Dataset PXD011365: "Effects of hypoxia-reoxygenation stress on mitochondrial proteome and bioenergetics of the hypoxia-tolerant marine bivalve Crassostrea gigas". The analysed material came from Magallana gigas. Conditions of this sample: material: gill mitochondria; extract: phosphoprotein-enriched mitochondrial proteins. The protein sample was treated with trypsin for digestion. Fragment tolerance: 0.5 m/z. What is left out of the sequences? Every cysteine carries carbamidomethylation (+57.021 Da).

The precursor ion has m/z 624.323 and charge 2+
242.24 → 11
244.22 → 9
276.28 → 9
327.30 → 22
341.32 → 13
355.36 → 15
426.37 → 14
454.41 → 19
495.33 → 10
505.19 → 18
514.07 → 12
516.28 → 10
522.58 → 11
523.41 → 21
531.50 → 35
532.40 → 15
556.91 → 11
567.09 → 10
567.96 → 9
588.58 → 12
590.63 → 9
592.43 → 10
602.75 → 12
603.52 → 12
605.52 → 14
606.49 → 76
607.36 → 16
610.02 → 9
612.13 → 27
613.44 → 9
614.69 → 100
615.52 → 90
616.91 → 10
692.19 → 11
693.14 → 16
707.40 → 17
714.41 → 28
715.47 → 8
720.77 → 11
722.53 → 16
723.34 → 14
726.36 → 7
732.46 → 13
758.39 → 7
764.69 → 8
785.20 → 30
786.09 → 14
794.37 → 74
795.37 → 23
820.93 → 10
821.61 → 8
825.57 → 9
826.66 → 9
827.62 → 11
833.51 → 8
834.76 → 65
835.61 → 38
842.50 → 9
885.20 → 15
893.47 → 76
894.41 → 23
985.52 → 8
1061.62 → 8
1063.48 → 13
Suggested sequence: IAGIVSTDQMGR (near certain, 99%)
Theoretical neutral mass: 1246.6340 Da
Bond coverage: 6 of 11
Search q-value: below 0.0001
Precursor neutral mass: 1246.631 Da
Labelled peaks: 606.49 is y5; 893.47 is y8; 794.37 is y7; 795.37 is y7 13C; 894.41 is y8 13C; 327.30 is a4; 454.41 is b5; 707.40 is y6; 607.36 is y5 13C; 355.36 is b4; 426.37 is a5; 1063.48 is y10; 242.24 is b3